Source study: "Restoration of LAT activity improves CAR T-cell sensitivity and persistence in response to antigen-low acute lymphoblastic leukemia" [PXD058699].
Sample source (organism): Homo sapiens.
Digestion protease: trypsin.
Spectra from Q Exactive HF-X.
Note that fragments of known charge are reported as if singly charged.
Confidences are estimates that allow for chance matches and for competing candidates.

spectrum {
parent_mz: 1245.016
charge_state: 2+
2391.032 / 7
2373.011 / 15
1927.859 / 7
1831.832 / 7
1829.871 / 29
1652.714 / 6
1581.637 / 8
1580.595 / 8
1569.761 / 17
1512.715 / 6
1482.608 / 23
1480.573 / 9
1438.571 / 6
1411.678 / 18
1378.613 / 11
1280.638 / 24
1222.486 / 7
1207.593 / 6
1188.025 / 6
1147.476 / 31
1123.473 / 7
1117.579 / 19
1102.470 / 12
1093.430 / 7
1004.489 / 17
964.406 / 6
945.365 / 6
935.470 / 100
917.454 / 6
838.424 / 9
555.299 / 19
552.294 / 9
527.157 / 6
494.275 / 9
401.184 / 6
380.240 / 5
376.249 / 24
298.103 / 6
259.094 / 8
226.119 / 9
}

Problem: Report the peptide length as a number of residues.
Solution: Residues: 21.

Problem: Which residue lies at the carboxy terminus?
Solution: Arginine (R)

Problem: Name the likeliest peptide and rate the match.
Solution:
* QADSC(cam)PYGTMYLS(ph)PPADTSWR(+6) (0.99)

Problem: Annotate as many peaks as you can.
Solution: 298.103: b3-17 | 555.299: y4 | 838.424: y7 | 917.454: y8-18 | 935.470: y8 | 1004.489: y9-98 | 1102.470: y9 | 1117.579: y10-98 | 1280.638: y11-98 | 1378.613: y11 | 1411.678: y12-98 | 1512.715: y13-98 | 1569.761: y14-98 | 1829.871: y16-98 | 1927.859: y16

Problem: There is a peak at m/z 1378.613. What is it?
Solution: The signal at m/z 1378.613 is annotated y11: the last 11 residues (YLSPPADTSWR), charge 1+.

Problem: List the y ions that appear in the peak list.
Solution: y4, y7, y8, y9, y11 and y16.

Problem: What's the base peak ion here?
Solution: What appears at m/z 935.470 is y8, namely the last 8 residues (PPADTSWR), charge 1+.

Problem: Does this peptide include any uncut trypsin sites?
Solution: Missed cleavages: none.